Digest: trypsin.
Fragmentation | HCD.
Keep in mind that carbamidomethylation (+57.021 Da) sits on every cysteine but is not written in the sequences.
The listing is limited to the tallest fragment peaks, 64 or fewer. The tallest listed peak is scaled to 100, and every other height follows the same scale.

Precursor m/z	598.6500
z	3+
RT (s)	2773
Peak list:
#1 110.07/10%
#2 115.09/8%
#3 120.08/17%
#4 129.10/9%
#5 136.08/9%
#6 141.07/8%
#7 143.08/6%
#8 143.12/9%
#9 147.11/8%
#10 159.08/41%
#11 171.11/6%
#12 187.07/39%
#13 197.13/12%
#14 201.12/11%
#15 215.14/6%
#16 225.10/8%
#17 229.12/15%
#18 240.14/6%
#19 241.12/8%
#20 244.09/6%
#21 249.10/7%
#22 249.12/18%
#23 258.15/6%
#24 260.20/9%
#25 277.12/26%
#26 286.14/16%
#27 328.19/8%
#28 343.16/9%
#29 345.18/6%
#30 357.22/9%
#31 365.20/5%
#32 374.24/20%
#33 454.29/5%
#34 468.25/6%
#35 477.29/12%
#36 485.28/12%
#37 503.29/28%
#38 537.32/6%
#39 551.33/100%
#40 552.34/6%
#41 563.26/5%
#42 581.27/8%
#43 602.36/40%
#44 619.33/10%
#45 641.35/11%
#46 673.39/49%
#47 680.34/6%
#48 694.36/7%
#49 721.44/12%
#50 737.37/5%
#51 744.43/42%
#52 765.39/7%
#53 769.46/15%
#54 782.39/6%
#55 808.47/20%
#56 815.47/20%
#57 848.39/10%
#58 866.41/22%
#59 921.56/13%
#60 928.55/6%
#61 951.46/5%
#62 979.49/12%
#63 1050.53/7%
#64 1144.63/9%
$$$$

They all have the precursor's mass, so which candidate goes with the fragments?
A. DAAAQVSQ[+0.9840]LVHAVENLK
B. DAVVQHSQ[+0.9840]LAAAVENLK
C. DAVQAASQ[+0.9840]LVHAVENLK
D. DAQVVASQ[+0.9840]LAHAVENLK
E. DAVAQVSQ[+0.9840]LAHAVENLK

Option B.

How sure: 90%
Annotation: 110.07 Imm-H, 115.09 int AA-CO, 129.10 y1-H2O, 143.08 int AA, 143.12 int AV-CO, 147.11 y1, 159.08 a2, 171.11 int AV, 187.07 b2, 201.12 int VE-CO, 225.10 int HS, 229.12 int VE, 244.09 int EN, 258.15 a3, 260.20 y2, 286.14 b3, 343.16 int VEN, 357.22 y3-NH3, 365.20 int VQH, 374.24 y3, 485.28 y4-H2O, 503.29 y4, 602.36 y5, 641.35 y12++, 673.39 y6, 737.37 b7, 744.43 y7, 815.47 y8, 848.39 b8-H2O, 866.41 b8, 928.55 y9, 979.49 b9, 1050.53 b10, 1144.63 y11